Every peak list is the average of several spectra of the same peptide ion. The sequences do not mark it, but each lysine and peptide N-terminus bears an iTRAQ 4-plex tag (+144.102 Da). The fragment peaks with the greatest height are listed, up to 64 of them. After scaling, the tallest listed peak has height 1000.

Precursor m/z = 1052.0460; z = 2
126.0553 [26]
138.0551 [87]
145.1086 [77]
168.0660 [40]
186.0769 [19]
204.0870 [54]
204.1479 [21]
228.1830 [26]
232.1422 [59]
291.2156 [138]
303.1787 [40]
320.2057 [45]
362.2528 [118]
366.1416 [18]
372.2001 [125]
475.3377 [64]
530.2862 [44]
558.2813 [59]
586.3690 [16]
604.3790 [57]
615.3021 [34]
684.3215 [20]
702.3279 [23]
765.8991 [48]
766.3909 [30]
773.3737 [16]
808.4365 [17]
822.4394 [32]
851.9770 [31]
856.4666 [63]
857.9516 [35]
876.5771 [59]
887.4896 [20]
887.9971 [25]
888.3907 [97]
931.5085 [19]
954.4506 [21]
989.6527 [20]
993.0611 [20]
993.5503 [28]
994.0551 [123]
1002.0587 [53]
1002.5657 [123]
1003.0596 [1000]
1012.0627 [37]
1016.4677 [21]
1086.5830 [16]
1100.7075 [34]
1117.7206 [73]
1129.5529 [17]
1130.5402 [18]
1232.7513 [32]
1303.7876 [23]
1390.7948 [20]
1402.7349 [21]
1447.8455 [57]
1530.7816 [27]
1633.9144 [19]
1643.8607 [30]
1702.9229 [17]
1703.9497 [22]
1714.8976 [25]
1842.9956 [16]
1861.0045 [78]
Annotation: cleaved tag = 145.11, a1 = 204.15, b1 = 232.14, y1 = 291.22, b2 = 303.18, y2 = 362.25, b3-H3PO4 = 372.20, y3 = 475.34, b4-H3PO4 = 558.28, y4-H2O = 586.37, y4 = 604.38, b5-H3PO4 = 615.30, b6-H3PO4 = 702.33, b12-H3PO4^2 = 765.90, b12-H3PO4^2 isotope = 766.39, b7-H3PO4 = 773.37, b13-H3PO4^2 = 822.44, y13-H3PO4^2 = 851.98, b14-H3PO4^2 = 857.95, y5 = 876.58, y14-H3PO4^2 = 887.49, y14-H3PO4^2 isotope = 888.00, b8-H3PO4 = 888.39, y6 = 989.65, parent-H3PO4^2 = 1003.06, b9-H3PO4 = 1016.47, y7 = 1117.72, b10-H3PO4 = 1129.55, b10-H3PO4 isotope = 1130.54, y8 = 1232.75, y9 = 1303.79, y11 = 1447.85, b12-H3PO4 = 1530.78, y12 = 1633.91, b13-H3PO4 = 1643.86, b14-H3PO4 = 1714.90
Interpretation: SAS[Phospho]WGSADQLKEIAK - near certain
PTMs: phosphorylation on S3 | Elemental formula: C81[13C]9H148N22[15N]3O30P | Bonds covered: 13 of 14 | From protein: Glucocorticoid-induced transcript 1 protein (Glcci1, Q8K3I9) | Order taken from the database: G5-S6

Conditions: Sampled organism(s): Mus musculus. These are HCD spectra.